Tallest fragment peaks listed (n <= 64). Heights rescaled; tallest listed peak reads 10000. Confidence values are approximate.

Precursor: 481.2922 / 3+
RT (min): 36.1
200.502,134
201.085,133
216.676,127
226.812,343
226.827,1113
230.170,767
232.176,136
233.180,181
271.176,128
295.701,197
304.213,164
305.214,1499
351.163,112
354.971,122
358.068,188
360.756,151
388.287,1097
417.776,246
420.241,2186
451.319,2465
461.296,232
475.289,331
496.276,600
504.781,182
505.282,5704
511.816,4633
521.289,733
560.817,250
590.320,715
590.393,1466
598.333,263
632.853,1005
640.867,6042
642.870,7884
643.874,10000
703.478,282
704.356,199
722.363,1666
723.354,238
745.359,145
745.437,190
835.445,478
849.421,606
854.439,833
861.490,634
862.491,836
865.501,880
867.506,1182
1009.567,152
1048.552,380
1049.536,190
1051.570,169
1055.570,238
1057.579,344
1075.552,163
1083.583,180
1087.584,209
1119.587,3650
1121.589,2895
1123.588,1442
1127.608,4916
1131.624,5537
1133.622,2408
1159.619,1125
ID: (+304.21)-DTSNLRK(+304.21) [0.99]
Modifications: a TMTpro tag on the N-terminus and a TMTpro tag on K7; Calculated mass: 1440.8546 Da; Precursor error: +0.1 ppm; Matched intensity: 21%; Cleavages seen: 6 of 6; Precursor neutral mass: 1440.855 Da; Residues whose order the peaks leave open: none
Annotation: 451.319 is y1, 304.213 is y2++, 360.756 is y3++, 417.776 is y4++, 461.296 is y5++, 511.816 is y6++, 420.241 is b1, 521.289 is b2, 722.363 is b4, 835.445 is b5, 496.276 is b6++, 590.393 is y2-NH3, 295.701 is y2-NH3++, 703.478 is y3-NH3, 704.356 is b4-H2O, 475.289 is precursor-H2O+++, 305.214 is whole tag

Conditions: Digestion was done with trypsin. The data come from Orbitrap Fusion Lumos.